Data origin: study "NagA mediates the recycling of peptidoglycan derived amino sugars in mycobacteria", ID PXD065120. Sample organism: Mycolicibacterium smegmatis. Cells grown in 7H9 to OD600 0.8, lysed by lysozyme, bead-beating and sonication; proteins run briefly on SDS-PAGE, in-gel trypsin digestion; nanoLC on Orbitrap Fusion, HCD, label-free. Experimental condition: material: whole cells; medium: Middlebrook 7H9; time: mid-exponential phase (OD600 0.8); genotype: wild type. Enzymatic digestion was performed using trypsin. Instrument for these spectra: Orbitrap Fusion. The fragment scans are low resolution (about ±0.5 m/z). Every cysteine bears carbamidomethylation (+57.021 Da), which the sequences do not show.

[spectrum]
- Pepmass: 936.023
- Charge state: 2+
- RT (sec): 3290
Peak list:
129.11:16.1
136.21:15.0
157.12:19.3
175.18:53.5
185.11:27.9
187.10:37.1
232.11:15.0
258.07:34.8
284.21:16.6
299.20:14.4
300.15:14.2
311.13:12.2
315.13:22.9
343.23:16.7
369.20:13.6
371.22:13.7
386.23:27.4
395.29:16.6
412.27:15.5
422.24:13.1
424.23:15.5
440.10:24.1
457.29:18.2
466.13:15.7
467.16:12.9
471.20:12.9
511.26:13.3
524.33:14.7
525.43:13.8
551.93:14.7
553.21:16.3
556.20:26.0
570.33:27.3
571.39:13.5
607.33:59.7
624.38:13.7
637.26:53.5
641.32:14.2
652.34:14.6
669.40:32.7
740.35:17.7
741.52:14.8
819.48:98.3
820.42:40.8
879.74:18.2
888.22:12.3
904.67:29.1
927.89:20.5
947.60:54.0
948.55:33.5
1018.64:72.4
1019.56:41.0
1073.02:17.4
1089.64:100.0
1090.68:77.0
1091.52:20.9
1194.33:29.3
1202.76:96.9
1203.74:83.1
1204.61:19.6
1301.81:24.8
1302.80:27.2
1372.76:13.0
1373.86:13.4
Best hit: LAGEQAVLAAKPDAYVVR
How sure: almost certain
Close rivals: none in contention
Molecular formula: C84H139N23O25
Monoisotopic mass: 1870.0312 Da
Intensity explained: 60%
Backbone bonds with an ion: 12 of 17
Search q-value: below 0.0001
From protein: dTDP-4-dehydrorhamnose reductase (rmlD, A0QTF8)
Taxon: Mycolicibacterium smegmatis
Precursor neutral mass: 1870.031 Da
Order taken from the database: G3-E4, P12-D13, A14-V17
Annotation: 1089.64 (y10); 819.48 (y7); 1202.76 (y11); 1203.74 (y11+i); 1090.68 (y10+i); 1018.64 (y9); 607.33 (y5); 947.60 (y8); 175.18 (y1); 1019.56 (y9+i); 820.42 (y7+i); 948.55 (y8+i); 669.40 (b7); 185.11 (b2); 570.33 (b6); 1301.81 (y12); 157.12 (y1-H2O or a2); 879.74 (y17^2); 343.23 (a4); 553.21 (b6-NH3); 136.21 (immonium Y); 652.34 (b7-NH3); 641.32 (a7); 371.22 (b4); 571.39 (b6+i); 1373.86 (y13+i); 1372.76 (y13)